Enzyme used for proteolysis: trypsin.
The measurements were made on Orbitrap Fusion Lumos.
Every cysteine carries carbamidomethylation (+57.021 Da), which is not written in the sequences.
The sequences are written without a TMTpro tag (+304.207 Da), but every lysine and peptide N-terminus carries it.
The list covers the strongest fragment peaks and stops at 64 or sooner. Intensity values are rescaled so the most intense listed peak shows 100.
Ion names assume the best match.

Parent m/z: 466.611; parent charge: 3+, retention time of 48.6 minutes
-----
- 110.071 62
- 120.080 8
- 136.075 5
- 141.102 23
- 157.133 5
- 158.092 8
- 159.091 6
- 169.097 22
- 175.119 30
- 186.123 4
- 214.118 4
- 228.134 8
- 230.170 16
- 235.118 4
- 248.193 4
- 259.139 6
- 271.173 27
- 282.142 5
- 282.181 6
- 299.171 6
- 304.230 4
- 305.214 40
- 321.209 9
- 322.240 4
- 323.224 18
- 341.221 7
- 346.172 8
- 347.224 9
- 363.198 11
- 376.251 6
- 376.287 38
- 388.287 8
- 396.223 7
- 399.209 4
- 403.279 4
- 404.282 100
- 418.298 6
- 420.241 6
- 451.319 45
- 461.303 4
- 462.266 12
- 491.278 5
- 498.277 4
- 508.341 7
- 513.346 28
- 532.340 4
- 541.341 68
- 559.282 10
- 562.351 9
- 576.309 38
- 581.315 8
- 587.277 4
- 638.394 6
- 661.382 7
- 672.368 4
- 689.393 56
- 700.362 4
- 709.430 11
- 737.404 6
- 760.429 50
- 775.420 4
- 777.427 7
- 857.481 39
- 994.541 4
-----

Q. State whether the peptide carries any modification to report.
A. No reportable modification.

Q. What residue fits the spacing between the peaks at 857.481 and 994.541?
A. gap=137.060; residue=histidine (H); residue mass=137.059

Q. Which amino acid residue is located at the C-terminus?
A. Arginine [R].

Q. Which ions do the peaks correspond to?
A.
y1 +R 175.119
y3 +ST 363.198
y4 +V 462.266
y5 +N 576.309
y6 +L 689.393
y7 +A 760.429
y8 +P 857.481
y9 +H 994.541
b1 +V 404.282
b2 +H 541.341
b2²⁺ 271.173
b3 +P 638.394
b4 +A 709.430
y1-NH3 158.092
y2-NH3 259.139
y3-NH3 346.172
y5-NH3 559.282
y6-NH3 672.368
y8-H2O²⁺ 420.241
a1 376.287
a2 513.346
internal PA-CO 141.102
internal PA 169.097
internal NV-CO 186.123
internal NV 214.118
internal LN 228.134
internal HP 235.118
internal PAL 282.181
internal ALN 299.171
internal PALN 396.223
imm(H) 110.071
whole tag 305.214

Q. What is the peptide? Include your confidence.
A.
#1 VHPALNVSTR - confident, 99%